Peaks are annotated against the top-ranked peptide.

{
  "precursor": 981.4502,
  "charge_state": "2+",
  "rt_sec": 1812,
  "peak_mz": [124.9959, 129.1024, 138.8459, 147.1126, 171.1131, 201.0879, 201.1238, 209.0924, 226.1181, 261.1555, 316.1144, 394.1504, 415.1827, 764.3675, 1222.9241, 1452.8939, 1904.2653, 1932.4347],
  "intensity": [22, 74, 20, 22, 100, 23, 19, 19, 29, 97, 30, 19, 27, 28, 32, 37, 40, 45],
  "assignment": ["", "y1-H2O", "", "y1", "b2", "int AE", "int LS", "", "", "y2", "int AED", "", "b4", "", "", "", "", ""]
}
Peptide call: VAEDLSSNMNHTSDTVNK
Estimated confidence: 0.90
Alternatives: none
Mods: none
Calculated mass: 1960.8796 Da
Precursor error: +3.2 ppm
Matched intensity: 57%
Neutral mass: 1960.886 Da
Order taken from the database: V1-A2, E3-D4, L5-V16

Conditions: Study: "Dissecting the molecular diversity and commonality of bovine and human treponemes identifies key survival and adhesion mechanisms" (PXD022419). Sample conditions: material: cell pellet. The proteins were cleaved with trypsin. Data were collected on Q Exactive.